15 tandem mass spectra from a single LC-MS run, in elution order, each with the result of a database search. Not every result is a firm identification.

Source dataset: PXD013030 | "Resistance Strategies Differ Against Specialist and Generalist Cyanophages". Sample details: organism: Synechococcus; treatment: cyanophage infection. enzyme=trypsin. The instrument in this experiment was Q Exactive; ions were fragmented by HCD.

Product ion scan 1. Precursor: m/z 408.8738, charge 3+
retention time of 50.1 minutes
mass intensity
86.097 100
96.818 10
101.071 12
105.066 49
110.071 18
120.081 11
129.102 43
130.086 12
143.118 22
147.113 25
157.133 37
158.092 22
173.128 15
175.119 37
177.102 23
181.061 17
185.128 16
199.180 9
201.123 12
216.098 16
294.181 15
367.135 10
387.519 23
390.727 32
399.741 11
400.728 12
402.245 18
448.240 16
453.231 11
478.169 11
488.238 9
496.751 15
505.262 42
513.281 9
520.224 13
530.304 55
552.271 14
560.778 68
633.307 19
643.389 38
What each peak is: {"y1": 147.11, "y5": 633.31, "y1-H2O": 129.10, "y1-NH3": 130.09, "immonium L/I": 86.10, "immonium F": 120.08}
Likeliest peptide: SGLVFSEDELK via the M+1 peak, possible

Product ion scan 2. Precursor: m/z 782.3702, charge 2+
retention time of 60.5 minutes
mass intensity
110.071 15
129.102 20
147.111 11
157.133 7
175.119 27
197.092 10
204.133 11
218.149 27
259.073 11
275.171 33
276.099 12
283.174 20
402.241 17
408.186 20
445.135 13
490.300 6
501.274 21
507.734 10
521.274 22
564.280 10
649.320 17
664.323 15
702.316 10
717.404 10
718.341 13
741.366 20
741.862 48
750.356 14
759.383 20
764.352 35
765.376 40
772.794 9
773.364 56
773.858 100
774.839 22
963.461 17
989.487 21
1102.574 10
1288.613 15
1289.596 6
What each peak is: {"y1": 147.11, "y2": 218.15, "y9": 989.49, "y10": 1102.57, "y12": 1288.61, "y13²⁺": 718.34, "b2": 276.10, "y1-H2O": 129.10, "b2-NH3": 259.07, "b4-NH3": 445.14, "b9-NH3²⁺": 507.73, "parent-H2O²⁺": 773.36, "parent-NH3²⁺": 773.86}
Likeliest peptide: QM[Oxidation]GELGDK[Carbamidomethyl]VEADAK, unlikely or QM[Oxidation]GELGD[Carbamidomethyl]KVEADAK, unlikely or QM[Oxidation]GELGDKVE[Carbamidomethyl]ADAK, unlikely or QM[Oxidation]GELGDKVEAD[Carbamidomethyl]AK, unlikely

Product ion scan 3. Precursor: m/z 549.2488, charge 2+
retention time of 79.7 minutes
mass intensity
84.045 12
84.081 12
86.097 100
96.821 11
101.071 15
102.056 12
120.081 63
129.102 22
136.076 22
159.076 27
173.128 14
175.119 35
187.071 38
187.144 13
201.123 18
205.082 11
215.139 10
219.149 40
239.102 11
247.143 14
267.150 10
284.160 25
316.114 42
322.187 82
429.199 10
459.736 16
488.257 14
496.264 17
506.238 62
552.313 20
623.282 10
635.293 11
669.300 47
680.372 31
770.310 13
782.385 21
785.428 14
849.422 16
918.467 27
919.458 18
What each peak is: {"y1": 175.12, "y4": 506.24, "y5": 669.30, "y6": 782.39, "b2": 187.07, "b3": 316.11, "b4": 429.20, "a2": 159.08, "immonium E-H2O": 84.05, "immonium L/I": 86.10, "immonium E": 102.06, "immonium Y": 136.08}
Likeliest peptide: DAELYPAM[Dioxidation]R, probable

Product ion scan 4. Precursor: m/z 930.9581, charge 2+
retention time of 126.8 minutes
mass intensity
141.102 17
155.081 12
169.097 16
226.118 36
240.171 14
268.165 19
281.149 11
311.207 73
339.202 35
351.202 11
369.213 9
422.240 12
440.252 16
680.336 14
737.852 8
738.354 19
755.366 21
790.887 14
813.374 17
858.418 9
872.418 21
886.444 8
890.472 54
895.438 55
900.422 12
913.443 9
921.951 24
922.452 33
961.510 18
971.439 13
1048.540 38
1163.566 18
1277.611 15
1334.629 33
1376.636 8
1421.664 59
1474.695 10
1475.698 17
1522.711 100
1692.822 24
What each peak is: {"y2": 281.15, "y6": 680.34, "y8": 890.47, "y9": 961.51, "y10": 1048.54, "y11": 1163.57, "y12": 1277.61, "y13": 1334.63, "y14": 1421.66, "y15": 1522.71, "y17": 1692.82, "y18²⁺": 895.44, "b2": 169.10, "b3": 226.12, "b4": 339.20, "b5": 440.25, "b9": 813.37, "b11": 971.44, "b16²⁺": 755.37, "b17²⁺": 790.89, "b18²⁺": 872.42, "b5-H2O": 422.24, "a2": 141.10, "a4": 311.21, "parent-H2O²⁺": 921.95, "parent-NH3²⁺": 922.45, "internal-PG": 155.08, "internal-PGI": 268.17, "internal-PGIT": 369.21}
Likeliest peptide: APGITSGNDSAPLRGDAYV, confident

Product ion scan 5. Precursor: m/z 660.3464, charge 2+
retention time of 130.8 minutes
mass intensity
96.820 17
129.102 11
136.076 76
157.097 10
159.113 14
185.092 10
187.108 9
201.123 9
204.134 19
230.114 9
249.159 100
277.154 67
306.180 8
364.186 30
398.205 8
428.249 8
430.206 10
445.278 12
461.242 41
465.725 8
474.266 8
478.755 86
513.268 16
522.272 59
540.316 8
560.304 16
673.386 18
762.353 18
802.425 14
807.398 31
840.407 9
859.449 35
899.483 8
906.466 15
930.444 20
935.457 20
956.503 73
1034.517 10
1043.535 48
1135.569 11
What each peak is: none made
Likeliest peptide: no reliable match

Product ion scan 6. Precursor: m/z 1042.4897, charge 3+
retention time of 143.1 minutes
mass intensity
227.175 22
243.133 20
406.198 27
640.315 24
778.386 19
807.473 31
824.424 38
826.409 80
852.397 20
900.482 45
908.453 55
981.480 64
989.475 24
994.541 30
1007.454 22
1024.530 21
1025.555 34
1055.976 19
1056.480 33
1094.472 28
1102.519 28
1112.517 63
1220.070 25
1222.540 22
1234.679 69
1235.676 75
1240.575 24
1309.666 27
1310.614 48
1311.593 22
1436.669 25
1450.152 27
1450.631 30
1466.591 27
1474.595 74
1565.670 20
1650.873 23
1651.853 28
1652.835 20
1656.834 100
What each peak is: {"y6": 640.32, "y8": 852.40, "y10": 1112.52, "y12": 1240.58, "y19²⁺": 1055.98, "y22²⁺": 1220.07, "b2": 227.18, "y12-H2O": 1222.54, "y18-H2O²⁺": 989.48, "y19²⁺+i": 1056.48}
Likeliest peptide: LIANNC[Carbamidomethyl]SQIDYVQDLHGAPYPDAGHAER via the M+1 peak, likely or LIAN[Deamidated]NC[Carbamidomethyl]SQIDYVQDLHGAPYPDAGHAER, unlikely or LIANN[Deamidated]C[Carbamidomethyl]SQIDYVQDLHGAPYPDAGHAER, unlikely

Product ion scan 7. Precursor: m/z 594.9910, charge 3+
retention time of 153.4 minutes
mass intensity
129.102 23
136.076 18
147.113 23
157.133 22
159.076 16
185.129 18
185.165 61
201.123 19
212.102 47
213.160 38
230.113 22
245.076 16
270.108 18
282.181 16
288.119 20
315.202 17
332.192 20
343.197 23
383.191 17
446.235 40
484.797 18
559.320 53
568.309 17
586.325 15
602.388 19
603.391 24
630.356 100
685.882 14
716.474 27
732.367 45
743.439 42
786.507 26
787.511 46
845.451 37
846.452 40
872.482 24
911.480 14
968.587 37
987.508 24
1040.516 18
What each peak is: {"y1": 147.11, "y3": 332.19, "y4": 446.24, "y5": 559.32, "y6": 630.36, "y7": 743.44, "y8": 872.48, "y9": 987.51, "b2": 213.16, "b10": 911.48, "b11": 1040.52, "y1-H2O": 129.10, "b7-H2O": 568.31, "a2": 185.17, "internal-LA-CO": 157.13, "internal-TG": 159.08, "internal-LA": 185.13, "internal-VT": 201.12, "internal-DE": 245.08, "internal-GPLD": 383.19}
Likeliest peptide: LVTGGTGPLDELAINGQK, confident

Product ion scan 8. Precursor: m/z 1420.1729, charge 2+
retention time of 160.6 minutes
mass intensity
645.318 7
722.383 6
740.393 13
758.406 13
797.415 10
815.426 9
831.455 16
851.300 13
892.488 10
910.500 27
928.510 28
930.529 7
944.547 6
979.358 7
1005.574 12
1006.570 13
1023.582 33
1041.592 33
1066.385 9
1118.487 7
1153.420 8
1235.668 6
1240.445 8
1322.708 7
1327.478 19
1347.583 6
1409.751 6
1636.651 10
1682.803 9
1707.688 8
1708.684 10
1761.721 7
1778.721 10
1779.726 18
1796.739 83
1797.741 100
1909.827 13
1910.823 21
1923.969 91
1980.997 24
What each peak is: {"y9": 851.30, "y10": 979.36, "y11": 1066.39, "y12": 1153.42, "y13": 1240.45, "y14": 1327.48, "y19": 1796.74, "y20": 1909.83, "b6": 645.32, "b7": 758.41, "b8": 815.43, "b9": 928.51, "b10": 1041.59, "y19-H2O": 1778.72, "y19-NH3": 1779.73, "b7-H2O": 740.39, "b8-H2O": 797.42, "b9-H2O": 910.50, "b10-H2O": 1023.58, "y19+i": 1797.74, "y20+i": 1910.82}
Likeliest peptide: STVQTQLGLLPATTVSSSSQGDDNSSDAA via the M+2 peak, probable

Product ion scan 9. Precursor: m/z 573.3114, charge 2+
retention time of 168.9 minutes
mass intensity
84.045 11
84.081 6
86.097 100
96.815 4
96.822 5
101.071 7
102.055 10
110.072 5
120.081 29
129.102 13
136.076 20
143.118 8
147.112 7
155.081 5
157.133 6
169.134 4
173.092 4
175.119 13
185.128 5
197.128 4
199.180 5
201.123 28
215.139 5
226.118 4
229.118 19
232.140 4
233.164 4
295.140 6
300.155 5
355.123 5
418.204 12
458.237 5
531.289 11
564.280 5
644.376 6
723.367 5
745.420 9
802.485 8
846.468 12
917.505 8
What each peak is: {"y1": 175.12, "y2": 232.14, "y4": 418.20, "y5": 531.29, "y6": 644.38, "y7": 745.42, "y8": 846.47, "y9": 917.51, "b2": 229.12, "b3": 300.16, "a2": 201.12, "internal-AT-H2O": 155.08, "internal-LA-CO": 157.13, "internal-AT": 173.09, "internal-LA": 185.13, "internal-TL-H2O": 197.13, "internal-TL": 215.14, "immonium E-H2O": 84.05, "immonium L/I": 86.10, "immonium E": 102.06}
Likeliest peptide: DLATTLLGEGR, confident

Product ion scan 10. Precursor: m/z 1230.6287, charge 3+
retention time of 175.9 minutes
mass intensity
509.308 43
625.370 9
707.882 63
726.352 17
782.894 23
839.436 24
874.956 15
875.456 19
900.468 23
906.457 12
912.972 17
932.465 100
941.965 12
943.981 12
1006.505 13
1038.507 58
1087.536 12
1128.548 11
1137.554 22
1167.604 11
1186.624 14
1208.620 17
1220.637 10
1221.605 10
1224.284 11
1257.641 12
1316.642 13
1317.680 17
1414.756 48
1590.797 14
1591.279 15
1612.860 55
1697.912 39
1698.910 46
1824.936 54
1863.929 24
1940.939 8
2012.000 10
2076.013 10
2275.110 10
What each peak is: {"y5": 509.31, "y14": 1414.76, "y14²⁺": 707.88, "y16": 1612.86, "y18": 1824.94, "y18²⁺": 912.97, "b10": 1167.60, "b12²⁺": 726.35, "b13²⁺": 782.89, "b14²⁺": 839.44, "b15²⁺": 874.96, "b16": 1863.93, "b16²⁺": 932.47, "b18": 2076.01, "b18²⁺": 1038.51, "b20²⁺": 1137.55, "y25-NH3²⁺": 1316.64, "b18-CH4SO": 2012.00, "b20-H2O²⁺": 1128.55, "parent-CH4SO³⁺": 1208.62, "parent-NH3³⁺": 1224.28, "b15²⁺+i": 875.46}
Likeliest peptide: DSERPEIVLQHM[Oxidation]LIADPDPTPPPEGVSLEPPAPK via the M+2 peak, probable

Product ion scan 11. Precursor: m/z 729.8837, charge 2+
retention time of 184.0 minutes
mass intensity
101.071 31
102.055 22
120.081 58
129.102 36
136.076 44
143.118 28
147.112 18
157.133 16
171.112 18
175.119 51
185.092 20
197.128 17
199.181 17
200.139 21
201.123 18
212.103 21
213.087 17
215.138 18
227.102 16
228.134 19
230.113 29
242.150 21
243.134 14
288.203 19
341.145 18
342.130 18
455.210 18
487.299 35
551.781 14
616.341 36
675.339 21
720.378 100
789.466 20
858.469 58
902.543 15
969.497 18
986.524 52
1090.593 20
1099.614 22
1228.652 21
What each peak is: {"y1": 175.12, "y2": 288.20, "y4": 487.30, "y5": 616.34, "y7": 858.47, "y8": 986.52, "y9": 1099.61, "y10": 1228.65, "b2": 230.11, "y8-NH3": 969.50, "b2-H2O": 212.10, "b2-NH3": 213.09, "b3-H2O": 341.15, "b3-NH3": 342.13, "b4-NH3": 455.21, "a1": 101.07, "parent-H2O²⁺": 720.38, "internal-EL-CO": 215.14, "internal-LQ": 242.15, "internal-EL": 243.13, "immonium E": 102.06}
Likeliest peptide: QTELQELEAQLR via the M+1 peak, confident

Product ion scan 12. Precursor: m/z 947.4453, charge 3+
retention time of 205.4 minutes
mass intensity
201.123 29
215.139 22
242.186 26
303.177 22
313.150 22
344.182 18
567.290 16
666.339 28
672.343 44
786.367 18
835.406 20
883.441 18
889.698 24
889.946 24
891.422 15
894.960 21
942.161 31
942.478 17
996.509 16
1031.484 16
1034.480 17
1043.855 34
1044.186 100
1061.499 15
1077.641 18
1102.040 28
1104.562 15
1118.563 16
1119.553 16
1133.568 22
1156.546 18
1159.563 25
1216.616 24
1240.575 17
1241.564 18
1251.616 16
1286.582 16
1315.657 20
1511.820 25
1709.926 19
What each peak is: none made
Likeliest peptide: none found

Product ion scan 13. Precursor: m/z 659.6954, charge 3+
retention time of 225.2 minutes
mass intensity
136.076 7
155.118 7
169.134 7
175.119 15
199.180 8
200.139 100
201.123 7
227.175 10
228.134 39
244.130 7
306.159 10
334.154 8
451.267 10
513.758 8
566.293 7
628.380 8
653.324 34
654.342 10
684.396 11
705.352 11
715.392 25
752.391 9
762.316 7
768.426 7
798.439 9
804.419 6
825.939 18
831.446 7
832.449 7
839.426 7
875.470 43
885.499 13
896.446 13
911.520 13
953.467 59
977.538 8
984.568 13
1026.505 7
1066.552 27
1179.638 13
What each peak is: {"y1": 175.12, "y3": 451.27, "y4": 566.29, "y5": 653.32, "y6": 752.39, "y7": 839.43, "y8": 896.45, "y9": 953.47, "y10": 1066.55, "y11": 1179.64, "y14²⁺": 768.43, "y15²⁺": 825.94, "y16²⁺": 875.47, "b2": 228.13, "b7": 798.44, "b8": 911.52, "a2": 200.14, "internal-LL-CO": 199.18, "internal-LL": 227.18, "internal-DK": 244.13, "immonium Y": 136.08}
Likeliest peptide: [Carbamidomethyl]-GLVDLDKLLGGSVSDYIR, likely

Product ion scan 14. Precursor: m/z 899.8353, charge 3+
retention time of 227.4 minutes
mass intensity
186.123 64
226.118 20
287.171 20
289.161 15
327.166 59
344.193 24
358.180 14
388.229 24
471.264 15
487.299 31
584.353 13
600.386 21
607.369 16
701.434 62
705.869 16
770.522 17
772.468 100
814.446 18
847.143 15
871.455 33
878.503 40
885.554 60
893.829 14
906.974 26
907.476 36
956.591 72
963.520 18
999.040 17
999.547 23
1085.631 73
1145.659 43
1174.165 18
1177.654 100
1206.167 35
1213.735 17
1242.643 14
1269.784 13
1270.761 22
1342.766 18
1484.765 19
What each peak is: {"y2": 289.16, "y3": 388.23, "y4": 487.30, "y5": 600.39, "y6": 701.43, "y7": 772.47, "y8": 885.55, "y9": 956.59, "y10": 1085.63, "y11": 1213.74, "y11²⁺": 607.37, "y12": 1342.77, "y21²⁺": 1177.65, "y22³⁺": 847.14, "b3": 344.19, "b7": 814.45, "b11": 1242.64, "b13": 1484.77, "b15²⁺": 871.46, "b16²⁺": 906.97, "b17²⁺": 963.52, "b18²⁺": 999.04, "y21-CH4SO²⁺": 1145.66, "b3-NH3": 327.17, "parent-CH4SO³⁺": 878.50, "parent-H2O³⁺": 893.83, "internal-PLM[Oxidation]": 358.18, "internal-PLM[Oxidation]I": 471.26, "b16²⁺+i": 907.48, "b18²⁺+i": 999.55}
Likeliest peptide: TGK[Carbamidomethyl]PLM[Oxidation]IIAEDIEKEALATLVVNR, possible or [Carbamidomethyl]-TGKPLM[Oxidation]IIAEDIEKEALATLVVNR, unlikely

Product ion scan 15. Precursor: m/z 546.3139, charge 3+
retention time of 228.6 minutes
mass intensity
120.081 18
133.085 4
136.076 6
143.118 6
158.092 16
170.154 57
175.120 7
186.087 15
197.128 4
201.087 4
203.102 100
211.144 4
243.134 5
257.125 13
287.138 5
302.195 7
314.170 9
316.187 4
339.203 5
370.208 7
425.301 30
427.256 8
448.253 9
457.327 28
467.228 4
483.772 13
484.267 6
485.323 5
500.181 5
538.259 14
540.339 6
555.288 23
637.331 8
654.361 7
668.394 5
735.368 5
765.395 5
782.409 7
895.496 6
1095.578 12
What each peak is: {"y2": 203.10, "y3": 316.19, "b2": 186.09, "b3": 257.13, "b4": 370.21, "b6": 555.29, "b7": 654.36, "b8": 782.41, "b9": 895.50, "b11": 1095.58, "b5-NH3": 467.23, "b6-NH3": 538.26, "b7-NH3": 637.33, "b8-NH3": 765.40, "a2": 158.09, "internal-AE": 201.09, "internal-LP": 211.14, "internal-EL": 243.13, "internal-LAE": 314.17, "internal-LAEL": 427.26}
Likeliest peptide: [Carbamidomethyl]-GAALNAVQLAELLLPS, possible